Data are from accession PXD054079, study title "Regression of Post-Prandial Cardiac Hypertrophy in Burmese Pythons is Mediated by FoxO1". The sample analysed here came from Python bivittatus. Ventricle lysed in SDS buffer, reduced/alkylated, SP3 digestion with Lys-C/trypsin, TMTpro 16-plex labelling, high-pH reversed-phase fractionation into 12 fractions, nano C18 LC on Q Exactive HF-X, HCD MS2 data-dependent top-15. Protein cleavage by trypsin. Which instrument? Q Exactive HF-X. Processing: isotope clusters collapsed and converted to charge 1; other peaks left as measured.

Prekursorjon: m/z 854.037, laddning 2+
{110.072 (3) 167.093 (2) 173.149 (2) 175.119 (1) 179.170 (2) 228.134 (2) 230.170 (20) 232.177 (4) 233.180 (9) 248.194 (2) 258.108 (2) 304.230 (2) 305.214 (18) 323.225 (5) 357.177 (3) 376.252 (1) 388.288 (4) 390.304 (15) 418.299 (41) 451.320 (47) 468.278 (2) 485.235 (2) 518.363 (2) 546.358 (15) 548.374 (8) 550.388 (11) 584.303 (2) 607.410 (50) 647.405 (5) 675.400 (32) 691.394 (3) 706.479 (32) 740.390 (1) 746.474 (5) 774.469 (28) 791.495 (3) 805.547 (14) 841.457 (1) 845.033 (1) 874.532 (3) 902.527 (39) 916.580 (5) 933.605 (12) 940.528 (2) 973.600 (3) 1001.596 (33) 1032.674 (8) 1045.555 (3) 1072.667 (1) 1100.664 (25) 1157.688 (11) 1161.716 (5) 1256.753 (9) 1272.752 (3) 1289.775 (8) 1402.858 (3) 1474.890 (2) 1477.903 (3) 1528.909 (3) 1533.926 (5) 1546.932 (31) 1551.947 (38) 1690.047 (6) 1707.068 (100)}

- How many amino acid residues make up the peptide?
  Number of residues: 10.

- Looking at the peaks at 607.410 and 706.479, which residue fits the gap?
  The peaks are 99.069 apart, matching valine (V) with residue mass 99.068.

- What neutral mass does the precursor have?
  Subtract 1.00728 from the m/z and multiply the result by 2: 1706.059 Da.

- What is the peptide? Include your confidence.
  (tmtpro)-IQEVQVVGVK(tmtpro) [confident]

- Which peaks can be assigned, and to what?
  int. VQ at 228.134, int. QE at 258.108, cleaved tag at 305.214, int. QEV at 357.177, a1 at 390.304, b1 at 418.299, y1 at 451.320, int. QEVQ at 485.235, a2 at 518.363, b2 at 546.358, y2 at 550.388, y3 at 607.410, a3 at 647.405, b3 at 675.400, y4 at 706.479, a4 at 746.474, b4 at 774.469, y5 at 805.547, p-H2O 2+ at 845.033, a5 at 874.532, b5 at 902.527, y6-NH3 at 916.580, y6 at 933.605, a6 at 973.600, b6 at 1001.596, y7 at 1032.674, a7 at 1072.667, b7 at 1100.664, b8 at 1157.688, y8 at 1161.716, b9 at 1256.753, y9-NH3 at 1272.752, y9 at 1289.775, p at 1707.068

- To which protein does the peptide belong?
  Medium-chain acyl-CoA ligase ACSF2, mitochondrial (LOC103058749, A0A9F5JA15), residues 147 to 156.

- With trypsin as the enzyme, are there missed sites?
  None were missed.